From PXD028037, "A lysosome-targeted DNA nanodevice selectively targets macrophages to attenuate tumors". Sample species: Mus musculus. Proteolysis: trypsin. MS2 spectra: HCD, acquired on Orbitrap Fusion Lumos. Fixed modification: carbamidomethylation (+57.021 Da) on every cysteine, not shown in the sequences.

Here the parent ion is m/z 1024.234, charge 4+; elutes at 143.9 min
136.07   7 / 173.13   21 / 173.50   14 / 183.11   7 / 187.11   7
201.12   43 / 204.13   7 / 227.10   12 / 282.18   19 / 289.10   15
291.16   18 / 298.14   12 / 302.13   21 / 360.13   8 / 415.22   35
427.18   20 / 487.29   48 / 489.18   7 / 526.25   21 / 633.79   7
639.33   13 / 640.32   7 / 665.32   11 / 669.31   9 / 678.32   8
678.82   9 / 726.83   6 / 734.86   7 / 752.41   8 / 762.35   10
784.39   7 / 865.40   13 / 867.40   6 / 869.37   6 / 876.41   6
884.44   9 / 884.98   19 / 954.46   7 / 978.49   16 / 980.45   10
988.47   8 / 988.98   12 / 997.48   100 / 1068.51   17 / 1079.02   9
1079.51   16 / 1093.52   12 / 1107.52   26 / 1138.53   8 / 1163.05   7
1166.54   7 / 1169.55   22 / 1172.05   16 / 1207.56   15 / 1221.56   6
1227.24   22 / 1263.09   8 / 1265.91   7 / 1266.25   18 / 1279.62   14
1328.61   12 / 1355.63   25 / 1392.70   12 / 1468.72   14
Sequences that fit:
#1 ISVDPATSEHELICQAEGYPEAEVIWTNSDHQPVSGK - 99%
Modifications: only the fixed ones | Protein match: Programmed cell death 1 ligand 1 (Cd274, Q9EP73) | Taxon: Mus musculus
Assigned peaks:
204.13  y2 +GK
291.16  y3 +S
487.29  y5 +PV
752.41  y7 +HQ
954.46  y9 +SD
1068.51  y10 +N
1169.55  y11 +T
1355.63  y12 +W
678.32  y12²⁺
1468.72  y13 +I
734.86  y13²⁺
784.39  y14²⁺ +V
884.44  y16²⁺ +AE
997.48  y18²⁺ +PE
665.32  y18³⁺
1079.02  y19²⁺ +Y
1107.52  y20²⁺ +G
1172.05  y21²⁺ +E
1207.56  y22²⁺ +A
1227.24  y33³⁺
201.12  b2 +IS
415.22  b4 +VD
1166.54  b11
1279.62  b12 +L
640.32  b12²⁺
1392.70  b13 +I
876.41  b16²⁺ +CQA
187.11  y2-NH3
526.25  y10-NH3²⁺
669.31  y12-H2O²⁺
988.47  y18-H2O²⁺
988.98  y18-NH3²⁺
1163.05  y21-H2O²⁺
1263.09  y23-NH3²⁺
183.11  b2-H2O
282.18  b3-H2O
867.40  b16-H2O²⁺
173.13  a2
227.10  internal PE
289.10  internal CQ
298.14  internal PEA
302.13  internal SVD
360.13  internal CQA
427.18  internal PEAE
489.18  internal CQAE
639.33  internal PEAEVI
136.07  immonium Y
678.82  y12²⁺ M+1
1079.51  y19²⁺ M+1